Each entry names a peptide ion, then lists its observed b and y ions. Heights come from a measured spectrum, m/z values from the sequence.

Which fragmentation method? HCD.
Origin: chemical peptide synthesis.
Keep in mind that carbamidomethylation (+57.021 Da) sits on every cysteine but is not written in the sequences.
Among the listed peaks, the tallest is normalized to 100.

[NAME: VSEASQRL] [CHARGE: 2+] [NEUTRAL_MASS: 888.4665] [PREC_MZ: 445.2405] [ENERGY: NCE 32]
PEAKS
132.102 7 = y1,
187.108 15 = b2,
252.150 2 = y4^2+,
288.203 4 = y2,
316.150 2 = b3,
416.262 5 = y3,
503.294 31 = y4,
574.331 62 = y5,
703.373 62 = y6,
758.379 2 = b7,
790.405 100 = y7

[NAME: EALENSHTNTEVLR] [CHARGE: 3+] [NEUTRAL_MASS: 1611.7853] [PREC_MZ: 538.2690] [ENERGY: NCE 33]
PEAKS
175.119 27 = y1,
201.087 28 = b2,
288.203 14 = y2,
309.184 1 = y5^2+,
314.171 1 = b3,
387.271 31 = y3,
485.259 65 = y8^2+,
516.314 24 = y4,
528.775 42 = y9^2+,
549.247 3 = b10^2+,
585.797 85 = y10^2+,
617.362 27 = y5,
650.318 100 = y11^2+,
706.860 68 = y12^2+,
731.405 41 = y6,
742.379 11 = y13^2+,
832.452 83 = y7,
969.511 15 = y8,
1056.543 7 = y9,
1170.586 4 = y10

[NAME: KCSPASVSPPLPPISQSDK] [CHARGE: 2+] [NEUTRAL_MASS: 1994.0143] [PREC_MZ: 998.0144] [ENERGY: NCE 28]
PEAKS
147.113 3 = y1,
289.133 4 = b2,
349.172 6 = y3,
376.165 10 = b3,
477.230 4 = y4,
544.255 3 = b5,
564.262 19 = y5,
730.355 35 = b7,
774.399 9 = y7,
817.387 46 = b8,
853.952 4 = y17^2+,
871.452 100 = y8,
924.962 9 = b18^2+,
933.967 12 = y18^2+,
1081.589 9 = y10,
1124.577 49 = b11,
1178.642 54 = y11,
1265.674 34 = y12,
1451.774 4 = y14,
1619.864 3 = y16

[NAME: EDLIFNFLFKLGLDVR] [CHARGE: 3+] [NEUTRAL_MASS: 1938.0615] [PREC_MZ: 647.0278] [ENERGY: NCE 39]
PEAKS
175.119 23 = y1,
245.077 34 = b2,
274.187 100 = y2,
280.164 1 = y5^2+,
358.161 10 = b3,
389.214 4 = y3,
474.287 2 = y8^2+,
502.298 2 = y4,
530.829 2 = y9^2+,
559.320 25 = y5,
604.364 4 = y10^2+,
661.385 3 = y11^2+,
672.404 28 = y6,
734.919 6 = y12^2+,
791.461 1 = y13^2+,
800.499 22 = y7,
947.567 35 = y8,
1060.651 13 = y9,
1207.720 5 = y10,
1321.763 3 = y11,
1764.957 2 = b15

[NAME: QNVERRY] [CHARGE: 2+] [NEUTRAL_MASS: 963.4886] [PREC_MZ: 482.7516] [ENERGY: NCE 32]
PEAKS
182.081 26 = y1,
243.109 17 = b2,
338.182 21 = y2,
342.177 12 = b3,
361.701 6 = y5^2+,
392.215 100 = b6^2+,
418.722 14 = y6^2+,
471.220 15 = b4,
494.283 33 = y3,
627.321 8 = b5,
836.437 5 = y6

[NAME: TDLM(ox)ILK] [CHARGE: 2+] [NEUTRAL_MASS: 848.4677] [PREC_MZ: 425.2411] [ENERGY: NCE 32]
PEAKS
147.113 70 = y1,
217.082 73 = b2,
260.197 75 = y2,
317.204 8 = y5^2+,
330.166 23 = b3,
373.281 45 = y3,
477.201 29 = b4,
520.316 51 = y4,
590.285 7 = b5,
633.400 100 = y5,
748.427 75 = y6